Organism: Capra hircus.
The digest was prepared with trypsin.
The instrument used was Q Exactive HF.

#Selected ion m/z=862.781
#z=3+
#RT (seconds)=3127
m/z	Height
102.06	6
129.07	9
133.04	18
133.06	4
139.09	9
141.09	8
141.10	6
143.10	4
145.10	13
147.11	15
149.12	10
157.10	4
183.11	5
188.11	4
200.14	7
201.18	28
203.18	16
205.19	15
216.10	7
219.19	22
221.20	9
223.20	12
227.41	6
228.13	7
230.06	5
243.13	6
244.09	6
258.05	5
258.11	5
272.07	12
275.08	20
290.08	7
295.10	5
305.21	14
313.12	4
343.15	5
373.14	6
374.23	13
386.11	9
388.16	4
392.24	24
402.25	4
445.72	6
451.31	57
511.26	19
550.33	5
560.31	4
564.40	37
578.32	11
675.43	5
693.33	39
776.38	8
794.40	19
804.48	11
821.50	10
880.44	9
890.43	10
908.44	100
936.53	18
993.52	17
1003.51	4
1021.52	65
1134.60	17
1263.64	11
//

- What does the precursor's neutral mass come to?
  Neutral mass: 2585.321 Da; formula: (m/z − 1.00728) × 3.

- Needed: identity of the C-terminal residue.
  Lysine, symbol K.

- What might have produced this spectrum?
  [+304.2054]-SWDTNLIEC[+57.0215]NLDQELK[+304.2054] 99%

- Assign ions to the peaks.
  102.06 Imm-E, 133.04 Imm-C(cam), 216.10 TN internal, 228.13 NL internal, 243.13 IE internal, 244.09 DQ internal, 258.11 QE internal, 272.07 EC[+57.0215]-H2O internal, 275.08 C[+57.0215]N internal, 290.08 EC[+57.0215] internal, 373.14 DQE internal, 388.16 C[+57.0215]NL internal, 392.24 b1, 402.25 y4-H2O²⁺, 451.31 y1, 550.33 a2, 560.31 b2-H2O, 564.40 y2, 578.32 b2, 675.43 y3-H2O, 776.38 b4-H2O, 794.40 b4, 804.48 y4-NH3, 821.50 y4, 880.44 a5, 890.43 b5-H2O, 908.44 b5, 936.53 y5, 993.52 a6, 1003.51 b6-H2O, 1021.52 b6, 1134.60 b7, 1263.64 b8

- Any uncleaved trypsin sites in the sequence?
  Count: 0.